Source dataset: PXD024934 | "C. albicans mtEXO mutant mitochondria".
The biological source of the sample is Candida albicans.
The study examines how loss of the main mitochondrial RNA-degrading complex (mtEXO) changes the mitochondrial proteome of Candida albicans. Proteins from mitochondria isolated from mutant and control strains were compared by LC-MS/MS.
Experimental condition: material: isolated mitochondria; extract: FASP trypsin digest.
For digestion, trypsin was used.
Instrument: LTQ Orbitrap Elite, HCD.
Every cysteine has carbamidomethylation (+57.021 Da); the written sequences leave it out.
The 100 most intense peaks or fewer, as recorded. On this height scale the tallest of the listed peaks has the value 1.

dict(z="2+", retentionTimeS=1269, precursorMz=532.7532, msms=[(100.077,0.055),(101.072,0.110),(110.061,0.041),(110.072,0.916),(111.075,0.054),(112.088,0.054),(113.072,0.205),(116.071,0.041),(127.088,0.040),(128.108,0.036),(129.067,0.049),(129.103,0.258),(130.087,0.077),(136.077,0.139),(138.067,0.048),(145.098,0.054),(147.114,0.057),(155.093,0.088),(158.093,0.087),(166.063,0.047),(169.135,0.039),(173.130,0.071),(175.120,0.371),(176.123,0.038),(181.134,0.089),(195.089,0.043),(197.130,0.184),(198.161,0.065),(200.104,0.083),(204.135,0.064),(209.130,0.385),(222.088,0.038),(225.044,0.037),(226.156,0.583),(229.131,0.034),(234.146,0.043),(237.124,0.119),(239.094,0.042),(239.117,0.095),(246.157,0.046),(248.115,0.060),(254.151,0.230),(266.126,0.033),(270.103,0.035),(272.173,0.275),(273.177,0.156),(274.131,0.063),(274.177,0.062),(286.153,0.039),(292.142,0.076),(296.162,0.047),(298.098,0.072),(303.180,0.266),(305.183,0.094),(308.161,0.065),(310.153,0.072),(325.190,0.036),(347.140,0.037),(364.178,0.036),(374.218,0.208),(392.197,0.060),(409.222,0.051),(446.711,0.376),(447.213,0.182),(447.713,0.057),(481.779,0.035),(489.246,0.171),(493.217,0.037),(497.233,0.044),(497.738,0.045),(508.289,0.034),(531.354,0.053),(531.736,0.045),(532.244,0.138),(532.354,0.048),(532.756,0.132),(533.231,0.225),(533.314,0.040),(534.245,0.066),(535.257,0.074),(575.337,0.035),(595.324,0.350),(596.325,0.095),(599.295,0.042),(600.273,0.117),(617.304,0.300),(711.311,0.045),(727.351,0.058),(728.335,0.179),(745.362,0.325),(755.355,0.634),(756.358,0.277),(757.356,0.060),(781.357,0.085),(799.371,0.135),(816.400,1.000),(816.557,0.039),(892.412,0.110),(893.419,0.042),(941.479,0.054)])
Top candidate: ATHCSVYAR
P(correct): 99%
Close rivals: none
Mods: only the fixed ones | Calculated monoisotopic mass: 1063.4869 Da | Precursor error: +4.6 ppm | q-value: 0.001 | Protein match: Acyl-coenzyme A oxidase (POX1-3, Q5AJD9) | Organism: Candida albicans | Measured neutral mass: 1063.492 Da | Peptide ends: one end was not made by the enzyme
Fragment assignments: 175.120: y1 +R, 246.157: y2 +A, 409.222: y3 +Y, 508.289: y4 +V, 595.324: y5 +S, 755.355: y6 +C, 892.412: y7 +H, 446.711: y7++, 497.233: y8++ +T, 310.153: b3 +ATH, 158.093: y1-NH3, 229.131: y2-NH3, 392.197: y3-NH3, 292.142: b3-H2O, 270.103: b5-H2O++, 145.098: a2, 532.756: precursor++, 347.140: CSV internal, 110.072: imm H, 112.088: imm R-NH3, 136.077: imm Y, 111.075: imm H iso1, 176.123: y1 iso1, 447.213: y7++ iso1, 447.713: y7++ iso2, 497.738: y8++ iso1, 596.325: y5 iso1, 756.358: y6 iso1, 757.356: y6 iso2, 893.419: y7 iso1